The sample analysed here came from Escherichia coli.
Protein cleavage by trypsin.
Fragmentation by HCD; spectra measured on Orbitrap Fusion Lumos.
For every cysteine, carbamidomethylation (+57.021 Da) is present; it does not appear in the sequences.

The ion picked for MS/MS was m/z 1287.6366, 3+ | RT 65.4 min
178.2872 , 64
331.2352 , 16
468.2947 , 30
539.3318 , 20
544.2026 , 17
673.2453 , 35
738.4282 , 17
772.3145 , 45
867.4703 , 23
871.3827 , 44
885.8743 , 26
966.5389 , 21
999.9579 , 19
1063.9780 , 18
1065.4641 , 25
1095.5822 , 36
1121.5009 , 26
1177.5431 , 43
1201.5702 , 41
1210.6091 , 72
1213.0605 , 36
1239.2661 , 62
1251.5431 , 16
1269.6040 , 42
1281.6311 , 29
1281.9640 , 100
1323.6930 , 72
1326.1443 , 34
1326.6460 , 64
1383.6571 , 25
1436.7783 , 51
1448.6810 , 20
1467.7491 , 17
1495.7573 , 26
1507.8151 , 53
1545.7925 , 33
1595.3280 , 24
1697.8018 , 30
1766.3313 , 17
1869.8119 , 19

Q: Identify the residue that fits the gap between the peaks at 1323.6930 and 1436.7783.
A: The residue mass of leucine or isoleucine (L/I) is 113.0841, which matches the gap of 113.0853.

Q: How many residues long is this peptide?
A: Length: 34 residues.

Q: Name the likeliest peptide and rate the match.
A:
1) MSMGHEVVGHWFNEEVKENLALLDEVEQAAHALK (99%)

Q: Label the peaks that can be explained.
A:
331.2352,y3
468.2947,y4
539.3318,y5
738.4282,y7
867.4703,y8
966.5389,y9
1095.5822,y10
1210.6091,y11
1323.6930,y12
1436.7783,y13
1507.8151,y14
1495.7573,y26 2+
544.2026,b5
673.2453,b6
772.3145,b7
871.3827,b8
1065.4641,b10
1251.5431,b11
885.8743,b15 2+
1869.8119,b16
1063.9780,b18 2+
1177.5431,b20 2+
1213.0605,b21 2+
1269.6040,b22 2+
1326.1443,b23 2+
1383.6571,b24 2+
1281.6311,prec-H2O 3+
1281.9640,prec-NH3 3+
1326.6460,b23 2+ isotope

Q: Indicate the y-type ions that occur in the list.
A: y3, y4, y5, y7, y8, y9, y10, y11, y12, y13, y14 and y26.

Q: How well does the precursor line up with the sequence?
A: theoretical_mz=1287.6293; error=+5.6 ppm.

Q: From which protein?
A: UPF0231 protein YacL (yacL, P0A8E6), residues 17 to 50.